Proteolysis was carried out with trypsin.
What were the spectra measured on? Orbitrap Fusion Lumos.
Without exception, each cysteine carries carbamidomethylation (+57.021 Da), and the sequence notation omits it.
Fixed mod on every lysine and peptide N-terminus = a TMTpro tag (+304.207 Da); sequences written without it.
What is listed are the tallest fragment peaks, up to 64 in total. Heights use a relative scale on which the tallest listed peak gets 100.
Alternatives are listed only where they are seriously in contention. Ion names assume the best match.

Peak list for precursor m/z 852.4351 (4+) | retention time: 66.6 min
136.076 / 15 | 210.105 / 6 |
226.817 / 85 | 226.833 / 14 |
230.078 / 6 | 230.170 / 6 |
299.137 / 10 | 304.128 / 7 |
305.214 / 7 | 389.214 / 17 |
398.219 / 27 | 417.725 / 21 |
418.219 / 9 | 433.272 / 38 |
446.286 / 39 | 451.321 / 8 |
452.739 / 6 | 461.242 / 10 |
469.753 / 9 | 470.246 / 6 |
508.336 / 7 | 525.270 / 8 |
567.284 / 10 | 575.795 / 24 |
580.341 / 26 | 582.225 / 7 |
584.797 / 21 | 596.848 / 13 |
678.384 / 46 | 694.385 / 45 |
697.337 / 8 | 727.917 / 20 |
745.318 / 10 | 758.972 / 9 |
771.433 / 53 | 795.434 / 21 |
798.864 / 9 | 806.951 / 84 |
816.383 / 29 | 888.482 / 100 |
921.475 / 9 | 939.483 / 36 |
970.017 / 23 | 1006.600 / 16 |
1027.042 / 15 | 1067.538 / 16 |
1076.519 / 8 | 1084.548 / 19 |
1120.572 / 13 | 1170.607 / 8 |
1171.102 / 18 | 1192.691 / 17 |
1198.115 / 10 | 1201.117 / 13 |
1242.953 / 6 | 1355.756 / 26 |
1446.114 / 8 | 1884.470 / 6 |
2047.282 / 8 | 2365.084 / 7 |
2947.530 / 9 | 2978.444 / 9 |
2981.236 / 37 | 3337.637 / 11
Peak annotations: imm Y = 136.076, internal DN = 230.078, intact tag = 305.214, b1 = 433.272, y5^2+ = 446.286, b2 = 580.341, y8^2+ = 596.848, y9^2+ = 678.384, b3 = 694.385, y10^2+ = 727.917, y11^2+ = 771.433, b4 = 795.434, y12^2+ = 806.951, y13^2+ = 888.482, b6-H2O = 921.475, b6 = 939.483, y14^2+ = 970.017, y6 = 1006.600, y15^2+ = 1027.042, b7 = 1067.538, y16^2+ = 1084.548, y18^2+ = 1170.607, y18^2+ isotope = 1171.102, y8 = 1192.691, y9 = 1355.756
Proposed sequence: QFNTGSQTADNYYASVYSVDQGVKR
Assignment confidence: 0.99
Mods: only the fixed ones; Monoisotopic mass: 3405.7086 Da; Precursor error: +0.8 ppm; Explained intensity: 58%; Cleavages seen: 17 of 24; Precursor neutral mass: 3405.711 Da; Order not fixed by the main ion series: G5-S6, T8-A9, S18-V19, Q21-R25